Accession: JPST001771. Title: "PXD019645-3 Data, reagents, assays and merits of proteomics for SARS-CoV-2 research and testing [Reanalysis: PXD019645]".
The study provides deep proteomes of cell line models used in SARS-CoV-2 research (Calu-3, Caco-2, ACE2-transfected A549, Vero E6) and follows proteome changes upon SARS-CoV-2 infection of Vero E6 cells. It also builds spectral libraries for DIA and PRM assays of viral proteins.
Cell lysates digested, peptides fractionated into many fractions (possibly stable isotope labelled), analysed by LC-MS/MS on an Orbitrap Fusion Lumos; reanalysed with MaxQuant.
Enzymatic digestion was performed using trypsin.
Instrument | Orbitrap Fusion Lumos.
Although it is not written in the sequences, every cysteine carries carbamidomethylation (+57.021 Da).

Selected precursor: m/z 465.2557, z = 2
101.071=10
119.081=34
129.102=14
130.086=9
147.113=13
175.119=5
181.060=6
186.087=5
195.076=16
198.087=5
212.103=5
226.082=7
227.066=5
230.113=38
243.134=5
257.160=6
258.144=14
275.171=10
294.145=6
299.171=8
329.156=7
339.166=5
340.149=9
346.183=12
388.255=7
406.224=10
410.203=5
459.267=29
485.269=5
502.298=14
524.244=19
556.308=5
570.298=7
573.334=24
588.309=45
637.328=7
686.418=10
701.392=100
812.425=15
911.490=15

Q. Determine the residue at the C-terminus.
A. Lysine [K].

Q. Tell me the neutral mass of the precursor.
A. In daltons, 928.497, from (m/z − 1.00728) × 2.

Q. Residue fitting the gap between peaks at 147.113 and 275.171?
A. The two peaks differ by 128.058; this matches glutamine (Q), residue mass 128.059.

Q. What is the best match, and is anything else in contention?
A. QDLANLQK
Probability correct: 99%

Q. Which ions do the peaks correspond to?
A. a(1) = 101.071 | y(1)-18 = 129.102 | y(1)-17 = 130.086 | y(1) = 147.113 | b(2)-18 = 226.082 | b(2)-17 = 227.066 | y(2)-18 = 257.160 | y(2)-17 = 258.144 | y(2) = 275.171 | internal LAN = 299.171 | b(3)-18 = 339.166 | b(3)-17 = 340.149 | y(3) = 388.255 | b(4)-18 = 410.203 | y(4)-17 = 485.269 | y(4) = 502.298 | b(5)-18 = 524.244 | y(5)-17 = 556.308 | y(5) = 573.334 | b(6)-18 = 637.328 | y(6) = 686.418

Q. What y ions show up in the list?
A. y1, y2, y3, y4, y5 and y6.

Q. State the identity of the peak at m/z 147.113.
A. The peak at m/z 147.113 is y(1): the last residue (K), charge 1+.

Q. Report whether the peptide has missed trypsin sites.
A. No missed cleavages.

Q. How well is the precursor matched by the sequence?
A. Compared with the calculated m/z (465.2562), the error amounts to -1.0 ppm.